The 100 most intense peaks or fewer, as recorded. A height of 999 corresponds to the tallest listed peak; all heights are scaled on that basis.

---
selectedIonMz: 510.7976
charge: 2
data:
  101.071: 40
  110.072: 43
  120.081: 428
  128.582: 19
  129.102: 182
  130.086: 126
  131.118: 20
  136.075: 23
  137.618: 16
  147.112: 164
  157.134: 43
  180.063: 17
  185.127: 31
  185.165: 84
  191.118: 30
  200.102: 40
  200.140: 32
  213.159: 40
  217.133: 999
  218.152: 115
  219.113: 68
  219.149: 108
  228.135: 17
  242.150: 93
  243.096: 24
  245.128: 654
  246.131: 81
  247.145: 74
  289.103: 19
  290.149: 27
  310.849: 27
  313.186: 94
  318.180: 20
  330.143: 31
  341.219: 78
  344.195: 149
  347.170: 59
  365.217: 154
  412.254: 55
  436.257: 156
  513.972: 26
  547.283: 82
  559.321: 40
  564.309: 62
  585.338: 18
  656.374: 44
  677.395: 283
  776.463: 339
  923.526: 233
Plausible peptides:
1. PFVLQAFAK	99%
Molecular formula: C51H77N11O11
Mass error: +0.2 ppm
Explained intensity: 93%
Bonds covered: 8 of 8
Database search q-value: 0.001
Protein: Thioredoxin peroxidase (DASC09_004400, A0AAV5QDU6)
Residues: 94-102
Specificity: one end was not made by the enzyme
Matched peaks: Q immonium at 101.07 | F immonium at 120.08 | y1-H2O at 129.10 | y1-NH3 at 130.09 | y1 at 147.11 | int. VL-CO at 185.17 | int. AF-CO at 191.12 | int. QA at 200.10 | y2-H2O at 200.14 | int. VL at 213.16 | a2 at 217.13 | y2 at 218.15 | int. AF at 219.11 | int. FV-CO at 219.15 | int. LQ at 242.15 | b2 at 245.13 | b2 isotope at 246.13 | int. FV at 247.15 | int. AFA at 290.15 | int. LQA at 313.19 | int. VLQ at 341.22 | b3 at 344.20 | int. QAF at 347.17 | y3 at 365.22 | int. VLQA at 412.25 | y4 at 436.26 | y5-NH3 at 547.28 | y5 at 564.31 | b5 at 585.34 | b6 at 656.37 | y6 at 677.40 | y7 at 776.46 | y8 at 923.53

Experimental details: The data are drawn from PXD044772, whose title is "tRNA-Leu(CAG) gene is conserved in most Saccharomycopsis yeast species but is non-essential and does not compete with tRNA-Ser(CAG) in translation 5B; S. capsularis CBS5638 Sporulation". Species sampled: Saccharomycopsis capsularis. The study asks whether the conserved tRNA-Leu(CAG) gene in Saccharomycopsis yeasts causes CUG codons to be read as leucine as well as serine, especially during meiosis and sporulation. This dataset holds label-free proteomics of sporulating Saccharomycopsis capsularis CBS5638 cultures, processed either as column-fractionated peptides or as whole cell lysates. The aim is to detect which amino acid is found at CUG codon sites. Sample conditions: strain: CBS5638; material: cells; treatment: sporulation; time: 24 days; medium: YM agar. Digested with trypsin. Instrument of acquisition: Q Exactive. Where isotope peaks gave a fragment's charge, it was converted to its singly charged m/z.